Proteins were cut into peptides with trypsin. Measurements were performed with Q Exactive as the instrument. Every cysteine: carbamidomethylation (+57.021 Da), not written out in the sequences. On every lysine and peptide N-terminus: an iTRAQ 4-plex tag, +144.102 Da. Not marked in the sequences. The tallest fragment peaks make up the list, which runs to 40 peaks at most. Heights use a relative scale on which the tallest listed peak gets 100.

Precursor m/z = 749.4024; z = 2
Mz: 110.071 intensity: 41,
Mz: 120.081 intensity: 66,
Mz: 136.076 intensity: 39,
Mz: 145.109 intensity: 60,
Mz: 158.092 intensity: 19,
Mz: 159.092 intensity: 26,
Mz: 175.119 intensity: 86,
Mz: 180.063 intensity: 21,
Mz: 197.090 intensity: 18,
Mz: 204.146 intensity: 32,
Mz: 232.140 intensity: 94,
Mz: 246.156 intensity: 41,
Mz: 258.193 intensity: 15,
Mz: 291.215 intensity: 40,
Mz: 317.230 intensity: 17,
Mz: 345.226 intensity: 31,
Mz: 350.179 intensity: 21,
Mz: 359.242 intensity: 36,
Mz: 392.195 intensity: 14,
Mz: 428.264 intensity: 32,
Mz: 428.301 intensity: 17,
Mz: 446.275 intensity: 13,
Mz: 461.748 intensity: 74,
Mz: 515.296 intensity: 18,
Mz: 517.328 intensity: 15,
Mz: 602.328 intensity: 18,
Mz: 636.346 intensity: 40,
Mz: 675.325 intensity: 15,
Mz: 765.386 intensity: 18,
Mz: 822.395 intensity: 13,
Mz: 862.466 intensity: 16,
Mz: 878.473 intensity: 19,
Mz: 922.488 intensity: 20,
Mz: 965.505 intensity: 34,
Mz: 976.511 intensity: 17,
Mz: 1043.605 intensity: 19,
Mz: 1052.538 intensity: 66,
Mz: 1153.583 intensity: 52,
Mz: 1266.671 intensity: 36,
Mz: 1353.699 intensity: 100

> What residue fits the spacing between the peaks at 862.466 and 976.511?
The spacing comes out at 114.045. That corresponds to asparagine (N), residue mass 114.043.

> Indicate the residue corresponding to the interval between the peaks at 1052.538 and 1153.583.
The step is 101.045; threonine (T) has residue mass 101.048 and matches it.

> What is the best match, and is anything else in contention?
SLTSSLENIFSR - 0.99

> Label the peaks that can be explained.
120.08 is imm(F); 145.11 is tag ion; 158.09 is y1-NH3; 175.12 is y1; 204.15 is a1; 232.14 is b1; 317.23 is a2; 345.23 is b2; 392.20 is y3-NH3; 428.26 is b3-H2O; 446.28 is b3; 515.30 is b4-H2O; 602.33 is b5-H2O; 636.35 is y5; 765.39 is y6; 862.47 is b7; 878.47 is y7; 965.51 is y8; 976.51 is b8; 1052.54 is y9; 1153.58 is y10; 1266.67 is y11

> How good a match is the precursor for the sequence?
Calculation gives m/z 749.4051, hence an error of -3.6 ppm.